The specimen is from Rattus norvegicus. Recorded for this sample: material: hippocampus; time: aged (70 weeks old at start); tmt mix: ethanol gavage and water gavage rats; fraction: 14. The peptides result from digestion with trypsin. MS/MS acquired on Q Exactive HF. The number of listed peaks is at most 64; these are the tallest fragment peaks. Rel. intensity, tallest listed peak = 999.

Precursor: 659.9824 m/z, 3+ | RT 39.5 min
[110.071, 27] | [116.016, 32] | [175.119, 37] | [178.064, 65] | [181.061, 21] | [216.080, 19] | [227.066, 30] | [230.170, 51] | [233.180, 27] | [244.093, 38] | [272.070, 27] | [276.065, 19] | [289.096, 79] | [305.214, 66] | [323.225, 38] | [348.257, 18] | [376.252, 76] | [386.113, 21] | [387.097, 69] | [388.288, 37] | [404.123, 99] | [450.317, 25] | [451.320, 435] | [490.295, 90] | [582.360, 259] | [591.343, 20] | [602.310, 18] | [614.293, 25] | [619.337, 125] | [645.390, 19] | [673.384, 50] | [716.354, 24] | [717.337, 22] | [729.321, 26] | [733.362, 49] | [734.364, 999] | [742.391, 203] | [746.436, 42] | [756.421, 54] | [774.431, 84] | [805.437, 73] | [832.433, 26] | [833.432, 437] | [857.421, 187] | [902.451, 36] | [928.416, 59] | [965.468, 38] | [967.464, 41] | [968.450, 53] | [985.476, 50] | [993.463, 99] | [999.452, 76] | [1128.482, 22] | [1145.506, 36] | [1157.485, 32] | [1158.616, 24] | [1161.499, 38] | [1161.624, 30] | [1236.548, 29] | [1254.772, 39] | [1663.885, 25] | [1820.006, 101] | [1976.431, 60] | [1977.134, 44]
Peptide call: [+304.2071]-ANEDVC[+57.0215]QDC[+57.0215]MK[+304.2071] (prob. 99%)
Chemical formula: C67[13C]14H134N18[15N]4O28S3 | Calculated monoisotopic mass: 1976.9251 Da | Error: +0.1 ppm | Share of listed intensity explained: 71% | Cleavages seen: 10 of 10 | Organism: Rattus norvegicus | Observed mass: 1976.925 Da | Residues the ladder does not order: none
Marked peaks:
734.364 → b(4)
833.432 → b(5)
451.320 → y(1)
582.360 → y(2)
742.391 → y(3)
857.421 → y(4)
619.337 → b(3)
404.123 → internal C[+57.0215]QD
993.463 → b(6)
490.295 → b(2)
289.096 → internal C[+57.0215]Q
376.252 → b(1)
805.437 → a(5)
305.214 → whole tag
968.450 → y(5)-NH3
985.476 → y(5)
967.464 → y(5)-H2O
965.468 → a(6)
244.093 → internal NE
1145.506 → y(6)
1236.548 → b(8)
716.354 → b(4)-H2O
717.337 → b(4)-NH3
1128.482 → y(6)-NH3
591.343 → a(3)
276.065 → internal DC[+57.0215]
602.310 → b(3)-NH3
348.257 → a(1)